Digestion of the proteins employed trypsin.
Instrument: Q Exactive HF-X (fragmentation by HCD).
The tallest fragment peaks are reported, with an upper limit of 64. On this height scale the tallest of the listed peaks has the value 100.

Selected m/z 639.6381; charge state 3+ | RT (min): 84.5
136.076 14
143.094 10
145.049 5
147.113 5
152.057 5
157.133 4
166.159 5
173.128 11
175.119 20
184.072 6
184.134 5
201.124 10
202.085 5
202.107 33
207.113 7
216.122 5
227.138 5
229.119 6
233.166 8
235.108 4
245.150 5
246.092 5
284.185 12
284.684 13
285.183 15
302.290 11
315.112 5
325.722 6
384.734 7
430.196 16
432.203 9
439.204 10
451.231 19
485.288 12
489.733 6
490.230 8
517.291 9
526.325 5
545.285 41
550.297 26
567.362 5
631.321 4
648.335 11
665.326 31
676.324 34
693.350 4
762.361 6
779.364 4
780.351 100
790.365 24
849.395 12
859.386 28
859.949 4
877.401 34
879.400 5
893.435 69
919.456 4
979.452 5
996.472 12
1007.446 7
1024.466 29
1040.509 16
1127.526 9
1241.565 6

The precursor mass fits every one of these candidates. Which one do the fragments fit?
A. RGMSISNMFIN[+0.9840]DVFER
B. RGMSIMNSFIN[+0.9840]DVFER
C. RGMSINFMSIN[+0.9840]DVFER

B, that is, RGMSIMNSFIN[+0.9840]DVFER. Matches (b and y ions) = 12 for A, 16 for B and 9 for C.

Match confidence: very high, 99%
Peak identities:
m/z 780.351: y6
m/z 893.435: y7
m/z 545.285: b5
m/z 877.401: b8
m/z 676.324: b6
m/z 665.326: y5
m/z 1024.466: b9
m/z 859.386: b8-H2O
m/z 550.297: y4
m/z 790.365: b7
m/z 175.119: y1
m/z 451.231: y3
m/z 1040.509: y8
m/z 430.196: b8-H2O^2
m/z 996.472: a9
m/z 648.335: a6
m/z 173.128: internal SI-CO
m/z 201.124: internal SI
m/z 439.204: b8^2
m/z 517.291: a5
m/z 432.203: b4
m/z 1127.526: y9
m/z 1007.446: b9-NH3
m/z 207.113: internal SF-CO
m/z 229.119: internal IN[+0.9840]
m/z 1241.565: y10
m/z 246.092: internal MN
m/z 235.108: internal SF